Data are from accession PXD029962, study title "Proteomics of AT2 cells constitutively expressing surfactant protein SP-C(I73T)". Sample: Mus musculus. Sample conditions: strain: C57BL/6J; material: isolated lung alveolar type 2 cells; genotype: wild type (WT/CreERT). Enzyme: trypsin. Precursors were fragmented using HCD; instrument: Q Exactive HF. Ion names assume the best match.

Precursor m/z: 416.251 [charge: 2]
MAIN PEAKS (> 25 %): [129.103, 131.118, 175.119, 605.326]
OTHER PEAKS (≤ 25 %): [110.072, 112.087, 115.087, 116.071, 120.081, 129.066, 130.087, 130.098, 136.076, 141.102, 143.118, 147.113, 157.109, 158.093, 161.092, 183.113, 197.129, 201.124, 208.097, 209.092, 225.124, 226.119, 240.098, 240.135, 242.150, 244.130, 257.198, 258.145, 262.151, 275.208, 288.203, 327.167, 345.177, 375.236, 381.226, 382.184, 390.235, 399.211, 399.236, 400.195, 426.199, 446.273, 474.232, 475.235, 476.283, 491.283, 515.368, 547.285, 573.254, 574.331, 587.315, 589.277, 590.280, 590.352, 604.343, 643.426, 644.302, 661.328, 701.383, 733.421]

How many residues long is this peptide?
7 residues.

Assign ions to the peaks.
y1 +K (147.113), y2 +K (275.208), y3 +D (390.235), y4 +T (491.283), y5 +V (590.352), b2 +LQ (242.150), y1-H2O (129.103), y1-NH3 (130.087), y2-H2O (257.198), y6-NH3 (701.383), b2-NH3 (225.124)

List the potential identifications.
LQVTDKK
Estimated probability: 0.99